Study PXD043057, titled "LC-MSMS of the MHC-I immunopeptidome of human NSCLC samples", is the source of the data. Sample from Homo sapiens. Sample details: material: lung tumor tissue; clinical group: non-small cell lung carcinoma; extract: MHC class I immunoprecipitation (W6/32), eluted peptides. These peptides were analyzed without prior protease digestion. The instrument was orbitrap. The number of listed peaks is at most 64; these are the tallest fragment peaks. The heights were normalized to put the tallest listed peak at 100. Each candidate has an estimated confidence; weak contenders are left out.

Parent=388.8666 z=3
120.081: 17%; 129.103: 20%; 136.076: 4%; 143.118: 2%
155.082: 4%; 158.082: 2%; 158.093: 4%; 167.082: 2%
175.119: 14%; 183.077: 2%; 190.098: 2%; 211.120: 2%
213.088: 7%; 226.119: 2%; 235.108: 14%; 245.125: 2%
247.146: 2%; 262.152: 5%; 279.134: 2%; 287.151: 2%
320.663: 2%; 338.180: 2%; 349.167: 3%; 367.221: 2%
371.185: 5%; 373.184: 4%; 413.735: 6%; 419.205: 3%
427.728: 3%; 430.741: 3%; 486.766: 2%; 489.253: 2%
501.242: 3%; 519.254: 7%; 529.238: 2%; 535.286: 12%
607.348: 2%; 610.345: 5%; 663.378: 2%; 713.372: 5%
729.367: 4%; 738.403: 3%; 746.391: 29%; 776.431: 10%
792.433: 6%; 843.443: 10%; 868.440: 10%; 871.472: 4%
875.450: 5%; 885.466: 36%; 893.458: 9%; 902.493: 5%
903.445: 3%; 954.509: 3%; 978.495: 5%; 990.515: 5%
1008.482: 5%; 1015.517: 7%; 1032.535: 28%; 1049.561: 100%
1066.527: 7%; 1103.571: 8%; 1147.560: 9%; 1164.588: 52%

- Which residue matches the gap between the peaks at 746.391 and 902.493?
  For a gap of 156.102, the match is arginine (R), with residue mass 156.101.

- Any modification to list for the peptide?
  None to report.

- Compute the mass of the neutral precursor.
  Computed: 1163.578 Da. Method: (m/z − 1.00728) × 3.

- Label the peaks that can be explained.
  175.12: y1
262.15: y2
519.25: y4
338.18: y5(2+)
746.39: y6
902.49: y7
1049.56: y8
419.21: b3
903.45: b7
158.09: y1-NH3
245.13: y2-NH3
373.18: y3-NH3
501.24: y4-H2O
729.37: y6-NH3
885.47: y7-NH3
1032.54: y8-NH3
235.11: a2
875.45: a7
1164.59: p
120.08: imm. F

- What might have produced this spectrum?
  DFRAREQSR, 0.99

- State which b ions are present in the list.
  b3 and b7.

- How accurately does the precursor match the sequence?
  Error -1.4 ppm vs. calculated m/z 388.8671.